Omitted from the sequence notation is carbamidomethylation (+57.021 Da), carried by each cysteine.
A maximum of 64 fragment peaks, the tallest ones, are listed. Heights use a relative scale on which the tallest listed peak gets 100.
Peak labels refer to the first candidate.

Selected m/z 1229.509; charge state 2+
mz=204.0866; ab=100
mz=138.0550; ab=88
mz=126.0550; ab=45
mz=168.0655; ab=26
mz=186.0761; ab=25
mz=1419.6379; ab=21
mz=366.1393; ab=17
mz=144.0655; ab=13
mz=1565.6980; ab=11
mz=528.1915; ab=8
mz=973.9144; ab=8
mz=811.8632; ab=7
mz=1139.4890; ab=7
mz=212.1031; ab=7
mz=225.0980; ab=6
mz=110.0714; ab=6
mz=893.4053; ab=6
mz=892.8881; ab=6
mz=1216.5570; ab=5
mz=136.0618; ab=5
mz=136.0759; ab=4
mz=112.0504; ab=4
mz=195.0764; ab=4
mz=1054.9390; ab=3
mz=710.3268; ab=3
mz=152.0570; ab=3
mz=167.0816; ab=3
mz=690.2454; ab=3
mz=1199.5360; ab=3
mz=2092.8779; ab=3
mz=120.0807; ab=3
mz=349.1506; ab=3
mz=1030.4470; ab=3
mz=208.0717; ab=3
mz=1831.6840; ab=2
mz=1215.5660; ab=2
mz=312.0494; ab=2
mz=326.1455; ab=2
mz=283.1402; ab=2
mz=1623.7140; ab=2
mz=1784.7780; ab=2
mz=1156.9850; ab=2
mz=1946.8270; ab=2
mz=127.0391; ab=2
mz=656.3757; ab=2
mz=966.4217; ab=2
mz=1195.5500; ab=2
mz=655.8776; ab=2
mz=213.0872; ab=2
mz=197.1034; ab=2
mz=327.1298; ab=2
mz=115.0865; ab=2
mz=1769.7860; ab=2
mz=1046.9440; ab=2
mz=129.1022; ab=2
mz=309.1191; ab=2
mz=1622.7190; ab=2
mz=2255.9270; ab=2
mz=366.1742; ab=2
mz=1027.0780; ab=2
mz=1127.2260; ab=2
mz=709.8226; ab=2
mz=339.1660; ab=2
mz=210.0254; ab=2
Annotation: no ion series assigned
Candidates: unassigned
Neutral mass: 2457.003 Da

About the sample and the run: Taxonomy: Homo sapiens. Sample details: material: B cell receptor immunoglobulin (gel band); isotype: IgM. The peptides come from proteins digested with Glu-C. Recorded on Orbitrap Exploris 480.